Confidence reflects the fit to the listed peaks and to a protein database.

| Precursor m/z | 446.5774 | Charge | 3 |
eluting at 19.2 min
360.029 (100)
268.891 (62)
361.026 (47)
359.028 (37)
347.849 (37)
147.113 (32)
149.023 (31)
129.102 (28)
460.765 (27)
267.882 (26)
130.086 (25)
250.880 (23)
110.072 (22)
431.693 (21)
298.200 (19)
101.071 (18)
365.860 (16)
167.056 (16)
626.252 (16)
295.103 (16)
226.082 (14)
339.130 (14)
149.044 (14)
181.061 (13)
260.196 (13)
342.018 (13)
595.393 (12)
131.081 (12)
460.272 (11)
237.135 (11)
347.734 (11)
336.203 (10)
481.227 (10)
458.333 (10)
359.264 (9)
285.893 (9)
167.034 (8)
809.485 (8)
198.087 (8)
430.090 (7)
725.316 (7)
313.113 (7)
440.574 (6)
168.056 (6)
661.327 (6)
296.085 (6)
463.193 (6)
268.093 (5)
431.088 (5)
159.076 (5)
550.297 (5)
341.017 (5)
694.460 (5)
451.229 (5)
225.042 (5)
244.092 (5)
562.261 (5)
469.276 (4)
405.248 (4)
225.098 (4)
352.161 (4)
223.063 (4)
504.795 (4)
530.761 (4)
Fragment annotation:
y1	147.113
y2	260.196
y3	359.264
y4	458.333
y5	595.393
y5(2+)	298.200
y6	694.460
y6(2+)	347.734
y7	809.485
y7(2+)	405.248
y8(2+)	469.276
y9(2+)	504.795
y1-18	129.102
y1-17	130.086
y8-18(2+)	460.272
y8-17(2+)	460.765
b2-18	225.098
b2-17	226.082
b3-17	313.113
b6-18	626.252
b7-18	725.316
b8-18(2+)	431.693
b9-18(2+)	481.227
b10-18(2+)	530.761
a1	101.071
precursor-18(3+)	440.574
int. VHV	336.203
int. DVH	352.161
int. DVHV	451.229
immonium H	110.072
Sequence: QNSAQDVHVVLK 99%
Modifications: none; Precursor mass error: +0.3 ppm; Intensity explained: 39%; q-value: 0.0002; Observed mass: 1336.710 Da; Order not fixed by the main ion series: Q1-S3

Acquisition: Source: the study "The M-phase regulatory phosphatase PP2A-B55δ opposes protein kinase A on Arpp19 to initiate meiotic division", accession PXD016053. Species of origin: Xenopus laevis. Protein digestion was performed with trypsin. MS/MS acquired on Q Exactive Plus.